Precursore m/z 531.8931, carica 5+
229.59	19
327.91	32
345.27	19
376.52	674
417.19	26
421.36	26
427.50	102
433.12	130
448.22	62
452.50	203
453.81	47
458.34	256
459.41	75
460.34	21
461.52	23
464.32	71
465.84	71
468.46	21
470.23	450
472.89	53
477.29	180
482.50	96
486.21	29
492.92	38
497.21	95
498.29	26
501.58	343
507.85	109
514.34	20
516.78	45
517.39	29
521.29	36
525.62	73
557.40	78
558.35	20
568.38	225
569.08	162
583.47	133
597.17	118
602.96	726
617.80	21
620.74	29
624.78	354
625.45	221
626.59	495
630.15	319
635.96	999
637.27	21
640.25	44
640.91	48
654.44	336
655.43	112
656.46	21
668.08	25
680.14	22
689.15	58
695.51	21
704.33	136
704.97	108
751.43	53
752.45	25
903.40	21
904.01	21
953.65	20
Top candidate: RNLHDLDVSDNQLERVPPVIRGL
P(correct): 99%
Modifications: none
Formula: C114H191N37O36
Monoisotopic mass: 2654.4252 Da
Mass error: +1.5 ppm
Intensity explained: 61%
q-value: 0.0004
Taxon: Homo sapiens
Observed mass: 2654.429 Da
Peak labels: 345.27 y3; 458.34 y4; 557.40 y5; 654.44 y6; 751.43 y7; 376.52 y7++; 568.38 y10++; 624.78 y11++; 689.15 y12++; 521.29 b4; 433.12 b7++; 482.50 b8++; 583.47 b10++; 427.50 b11+++; 704.33 b12++; 470.23 b12+++; 507.85 b13+++; 903.40 b15++; 602.96 b15+++; 635.96 b16+++; 459.41 y4 13C; 558.35 y5 13C; 655.43 y6 13C; 752.45 y7 13C

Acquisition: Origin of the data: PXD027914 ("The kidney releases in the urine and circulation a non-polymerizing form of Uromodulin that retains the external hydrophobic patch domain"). The specimen is from Homo sapiens. Proteins were digested with chymotrypsin. Fragmentation mode: CID. Fragments were measured at unit resolution, so match them within 0.5 m/z.